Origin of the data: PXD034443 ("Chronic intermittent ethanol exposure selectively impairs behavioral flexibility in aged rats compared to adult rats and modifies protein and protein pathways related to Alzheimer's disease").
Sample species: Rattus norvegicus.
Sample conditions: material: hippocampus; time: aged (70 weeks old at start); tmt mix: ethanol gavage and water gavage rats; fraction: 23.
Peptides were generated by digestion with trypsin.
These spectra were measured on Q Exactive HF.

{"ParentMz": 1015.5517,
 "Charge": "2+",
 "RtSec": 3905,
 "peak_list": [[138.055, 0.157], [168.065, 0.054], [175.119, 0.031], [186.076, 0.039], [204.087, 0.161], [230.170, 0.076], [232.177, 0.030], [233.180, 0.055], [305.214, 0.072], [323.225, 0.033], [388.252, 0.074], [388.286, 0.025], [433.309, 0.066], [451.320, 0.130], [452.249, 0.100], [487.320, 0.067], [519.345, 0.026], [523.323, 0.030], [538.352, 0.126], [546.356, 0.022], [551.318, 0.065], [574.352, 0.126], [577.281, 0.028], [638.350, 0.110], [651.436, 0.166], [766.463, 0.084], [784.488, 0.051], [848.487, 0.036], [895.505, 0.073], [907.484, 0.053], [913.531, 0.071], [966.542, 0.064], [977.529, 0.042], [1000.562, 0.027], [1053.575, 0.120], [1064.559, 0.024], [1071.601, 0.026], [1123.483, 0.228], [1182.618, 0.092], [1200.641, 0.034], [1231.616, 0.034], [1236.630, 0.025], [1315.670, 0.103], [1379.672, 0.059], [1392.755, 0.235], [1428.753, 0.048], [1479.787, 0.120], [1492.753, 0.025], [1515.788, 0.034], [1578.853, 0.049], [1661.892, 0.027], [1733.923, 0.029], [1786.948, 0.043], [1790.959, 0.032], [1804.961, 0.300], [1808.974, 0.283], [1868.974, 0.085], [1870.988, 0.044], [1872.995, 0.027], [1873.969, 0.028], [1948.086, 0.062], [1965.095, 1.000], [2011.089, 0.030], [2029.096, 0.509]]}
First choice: [TMTpro]-M[Oxidation]VSPIESAEDLSK[TMTpro] (0.99)
Mods: a TMTpro tag on the N-terminus, oxidation on M1 and a TMTpro tag on K13; Chemical formula: C75[13C]14H150N16[15N]4O30S; Mass error: -0.5 ppm; Intensity explained: 40%; Cleavages seen: 11 of 12; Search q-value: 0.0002; Source protein: Glutamate receptor 2 (Gria2, P19491); Protein positions: 650-662; Residues the ladder does not order: P4-I5
Explained peaks: 305.214: intact tag | 433.309: y1-H2O | 451.320: y1 | 452.249: b1 | 487.320: b2-CH4SO | 523.323: a2 | 538.352: y2 | 551.318: b2 | 574.352: b3-CH4SO | 638.350: b3 | 651.436: y3 | 766.463: y4 | 784.488: b5-CH4SO | 848.487: b5 | 895.505: y5 | 913.531: b6-CH4SO | 966.542: y6 | 977.529: b6 | 1000.562: b7-CH4SO | 1053.575: y7 | 1064.559: b7 | 1071.601: b8-CH4SO | 1182.618: y8 | 1200.641: b9-CH4SO | 1315.670: b10-CH4SO | 1379.672: b10 | 1392.755: y10 | 1428.753: b11-CH4SO | 1479.787: y11 | 1492.753: b11 | 1515.788: b12-CH4SO | 1578.853: y12